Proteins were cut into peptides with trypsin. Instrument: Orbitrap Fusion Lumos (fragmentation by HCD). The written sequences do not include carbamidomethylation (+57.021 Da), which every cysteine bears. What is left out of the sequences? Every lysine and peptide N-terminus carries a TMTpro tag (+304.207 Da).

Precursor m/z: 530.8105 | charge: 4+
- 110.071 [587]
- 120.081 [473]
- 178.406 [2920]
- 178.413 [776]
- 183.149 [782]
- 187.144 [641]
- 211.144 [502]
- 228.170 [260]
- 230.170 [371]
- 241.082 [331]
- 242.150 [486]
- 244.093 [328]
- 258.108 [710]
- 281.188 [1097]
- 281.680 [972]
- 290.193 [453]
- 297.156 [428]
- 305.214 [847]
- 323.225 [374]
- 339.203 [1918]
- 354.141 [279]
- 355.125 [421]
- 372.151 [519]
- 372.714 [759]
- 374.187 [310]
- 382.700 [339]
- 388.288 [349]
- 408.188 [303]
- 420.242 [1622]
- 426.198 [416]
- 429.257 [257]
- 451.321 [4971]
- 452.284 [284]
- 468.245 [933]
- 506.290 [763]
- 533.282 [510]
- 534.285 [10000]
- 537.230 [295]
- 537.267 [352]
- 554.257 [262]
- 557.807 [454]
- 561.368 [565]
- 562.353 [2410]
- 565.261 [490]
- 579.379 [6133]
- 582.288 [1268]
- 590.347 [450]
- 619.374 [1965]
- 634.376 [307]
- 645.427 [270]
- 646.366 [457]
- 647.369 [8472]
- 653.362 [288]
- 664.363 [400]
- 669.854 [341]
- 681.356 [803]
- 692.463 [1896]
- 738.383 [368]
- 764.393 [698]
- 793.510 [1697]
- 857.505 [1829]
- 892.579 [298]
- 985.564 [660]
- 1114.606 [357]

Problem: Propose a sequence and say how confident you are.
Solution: DNLPLQENVTIQK
Match confidence: very high, 99%

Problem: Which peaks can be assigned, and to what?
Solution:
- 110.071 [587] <?>
- 120.081 [473] <?>
- 178.406 [2920] <?>
- 178.413 [776] <?>
- 183.149 [782] <int. LP-CO>
- 187.144 [641] <?>
- 211.144 [502] <int. LP>
- 228.170 [260] <?>
- 230.170 [371] <?>
- 241.082 [331] <?>
- 242.150 [486] <int. LQ>
- 244.093 [328] <int. EN>
- 258.108 [710] <int. QE>
- 281.188 [1097] <?>
- 281.680 [972] <y2-NH3²⁺>
- 290.193 [453] <y2²⁺>
- 297.156 [428] <?>
- 305.214 [847] <cleaved tag>
- 323.225 [374] <?>
- 339.203 [1918] <int. PLQ>
- 354.141 [279] <int. QEN-H2O>
- 355.125 [421] <?>
- 372.151 [519] <int. QEN>
- 372.714 [759] <?>
- 374.187 [310] <?>
- 382.700 [339] <?>
- 388.288 [349] <?>
- 408.188 [303] <?>
- 420.242 [1622] <b1>
- 426.198 [416] <?>
- 429.257 [257] <?>
- 451.321 [4971] <y1>
- 452.284 [284] <int. LPLQ>
- 468.245 [933] <int. PLQE>
- 506.290 [763] <a2>
- 533.282 [510] <?>
- 534.285 [10000] <b2>
- 537.230 [295] <?>
- 537.267 [352] <?>
- 554.257 [262] <?>
- 557.807 [454] <?>
- 561.368 [565] <y2-H2O>
- 562.353 [2410] <y2-NH3>
- 565.261 [490] <?>
- 579.379 [6133] <y2>
- 582.288 [1268] <int. PLQEN>
- 590.347 [450] <?>
- 619.374 [1965] <a3>
- 634.376 [307] <?>
- 645.427 [270] <?>
- 646.366 [457] <?>
- 647.369 [8472] <b3>
- 653.362 [288] <?>
- 664.363 [400] <?>
- 669.854 [341] <?>
- 681.356 [803] <int. PLQENV>
- 692.463 [1896] <y3>
- 738.383 [368] <?>
- 764.393 [698] <?>
- 793.510 [1697] <y4>
- 857.505 [1829] <b5>
- 892.579 [298] <y5>
- 985.564 [660] <b6>
- 1114.606 [357] <b7>

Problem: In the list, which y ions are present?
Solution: y1, y2, y3, y4 and y5.

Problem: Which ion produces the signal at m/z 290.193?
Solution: For m/z 290.193, the assignment is y2²⁺: the last 2 residues (QK), charge 2+.

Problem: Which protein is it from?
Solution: Kinesin-like protein KIF2C (KIF2C, Q99661), residues 78 to 90.

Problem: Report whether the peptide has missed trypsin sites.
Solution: No site was missed.